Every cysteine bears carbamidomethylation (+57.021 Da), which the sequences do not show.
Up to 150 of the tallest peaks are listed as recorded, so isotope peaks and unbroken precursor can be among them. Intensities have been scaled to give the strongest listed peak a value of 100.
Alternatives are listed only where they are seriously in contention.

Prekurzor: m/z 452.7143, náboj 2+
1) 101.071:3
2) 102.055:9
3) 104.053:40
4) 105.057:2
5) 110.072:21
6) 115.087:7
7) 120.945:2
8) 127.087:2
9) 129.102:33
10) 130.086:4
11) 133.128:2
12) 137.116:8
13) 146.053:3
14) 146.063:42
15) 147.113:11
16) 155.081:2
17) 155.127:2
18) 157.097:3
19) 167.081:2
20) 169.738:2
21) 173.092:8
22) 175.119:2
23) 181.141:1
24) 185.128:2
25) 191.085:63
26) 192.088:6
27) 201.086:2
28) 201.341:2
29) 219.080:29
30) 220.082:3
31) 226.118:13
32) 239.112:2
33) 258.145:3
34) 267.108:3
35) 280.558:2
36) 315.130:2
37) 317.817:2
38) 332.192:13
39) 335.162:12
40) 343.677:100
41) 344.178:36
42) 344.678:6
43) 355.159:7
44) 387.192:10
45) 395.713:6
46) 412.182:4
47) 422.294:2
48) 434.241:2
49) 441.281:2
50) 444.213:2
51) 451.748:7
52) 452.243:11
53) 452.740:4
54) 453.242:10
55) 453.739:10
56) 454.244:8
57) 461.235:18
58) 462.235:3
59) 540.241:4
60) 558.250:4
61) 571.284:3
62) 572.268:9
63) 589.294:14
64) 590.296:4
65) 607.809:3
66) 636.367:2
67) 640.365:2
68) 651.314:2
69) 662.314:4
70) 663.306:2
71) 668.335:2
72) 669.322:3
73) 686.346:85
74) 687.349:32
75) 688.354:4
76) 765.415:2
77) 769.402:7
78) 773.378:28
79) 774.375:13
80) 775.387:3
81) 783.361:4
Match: MSPQEGQK 99%
Precursor mass error: +2.2 ppm | Matched intensity: 74% | Species: Homo sapiens | Measured neutral mass: 903.414 Da
Fragment annotation: immonium Q (101.071), immonium E (102.055), immonium M (104.053), immonium M isotope (105.057), y1-H2O (129.102), y1-NH3 (130.086), y1 (147.113), a2 (191.085), a2 isotope (192.088), b2 (219.080), b2 isotope (220.082), internal PQ (226.118), y2-NH3 (258.145), internal QEG (315.130), y3 (332.192), y6-NH3^2+ (335.162), y6^2+ (343.677), y6^2+ isotope (344.178), y6^2+ 2nd isotope (344.678), internal PQE (355.159), y7^2+ (387.192), internal PQEG (412.182), y4-NH3 (444.213), y4 (461.235), y4 isotope (462.235), internal PQEGQ (540.241), y5-H2O (571.284), y5-NH3 (572.268), y5 (589.294), y5 isotope (590.296), y6-H2O (668.335), y6-NH3 (669.322), y6 (686.346), y6 isotope (687.349), y6 2nd isotope (688.354), y7 (773.378), y7 isotope (774.375)

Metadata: Sample organism: Homo sapiens. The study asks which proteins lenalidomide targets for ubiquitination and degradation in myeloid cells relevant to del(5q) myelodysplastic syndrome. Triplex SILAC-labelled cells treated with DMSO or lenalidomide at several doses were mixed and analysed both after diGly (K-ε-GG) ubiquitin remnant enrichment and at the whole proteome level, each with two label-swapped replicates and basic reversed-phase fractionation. Recorded for this sample: extract: whole proteome; method: triplex SILAC (light/medium/heavy), basic reversed-phase fractionation, Q Exactive; silac mix: light lenalidomide 1 uM, medium lenalidomide 10 uM, heavy DMSO; fraction: 04. Proteins were proteolysed with trypsin. How were the ions fragmented? By HCD.